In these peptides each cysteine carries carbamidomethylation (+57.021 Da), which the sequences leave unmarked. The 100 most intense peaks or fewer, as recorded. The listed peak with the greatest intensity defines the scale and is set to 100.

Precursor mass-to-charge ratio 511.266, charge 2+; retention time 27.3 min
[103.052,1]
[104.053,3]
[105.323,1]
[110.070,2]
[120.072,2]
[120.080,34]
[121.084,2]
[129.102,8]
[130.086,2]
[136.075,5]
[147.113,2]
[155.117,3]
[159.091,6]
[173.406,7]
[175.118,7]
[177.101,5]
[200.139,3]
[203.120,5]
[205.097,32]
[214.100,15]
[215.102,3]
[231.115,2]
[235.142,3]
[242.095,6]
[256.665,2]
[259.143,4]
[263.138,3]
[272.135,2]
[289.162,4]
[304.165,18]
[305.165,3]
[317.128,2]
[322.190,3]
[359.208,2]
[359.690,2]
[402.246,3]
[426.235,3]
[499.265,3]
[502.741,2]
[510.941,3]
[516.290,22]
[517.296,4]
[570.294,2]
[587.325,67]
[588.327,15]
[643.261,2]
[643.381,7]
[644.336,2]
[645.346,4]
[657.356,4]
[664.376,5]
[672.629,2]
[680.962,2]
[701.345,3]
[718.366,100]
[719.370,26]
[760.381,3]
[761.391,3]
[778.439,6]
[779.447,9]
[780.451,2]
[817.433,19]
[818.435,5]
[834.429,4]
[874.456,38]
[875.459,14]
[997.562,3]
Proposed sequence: FGVMANINR
Reliability: very high
Competing matches: -
Intensity explained: 75%; Backbone bonds with an ion: 8 of 8; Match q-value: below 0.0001; Source protein: DL-methionine transporter ATP-binding subunit (FEAC_07280, A0A0D8FWE3); Position in protein: 26-34; Measured neutral mass: 1020.517 Da
Fragment assignments: 718.366 [y6], 587.325 [y5], 874.456 [y8], 120.080 [F immonium], 205.097 [b2], 719.370 [y6 13C], 516.290 [y4], 817.433 [y7], 304.165 [b3], 588.327 [y5 13C], 875.459 [y8 13C], 175.118 [y1], 818.435 [y7 13C], 177.101 [a2], 203.120 [VM-CO internal], 517.296 [y4 13C], 289.162 [y2], 305.165 [b3 13C], 104.053 [M immonium], 701.345 [y6-NH3], 499.265 [y4-NH3], 402.246 [y3], 570.294 [y5-NH3], 317.128 [MAN internal], 272.135 [y2-NH3], 359.690 [y6++], 231.115 [VM internal], 121.084 [F immonium 13C]

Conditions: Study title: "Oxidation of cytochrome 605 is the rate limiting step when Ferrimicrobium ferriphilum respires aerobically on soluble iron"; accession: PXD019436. Species sampled: Ferrimicrobium acidiphilum DSM 19497. Recorded for this sample: strain: DSM 19497; material: cells. enzyme=trypsin. Instrument and fragmentation method: Orbitrap Fusion, HCD.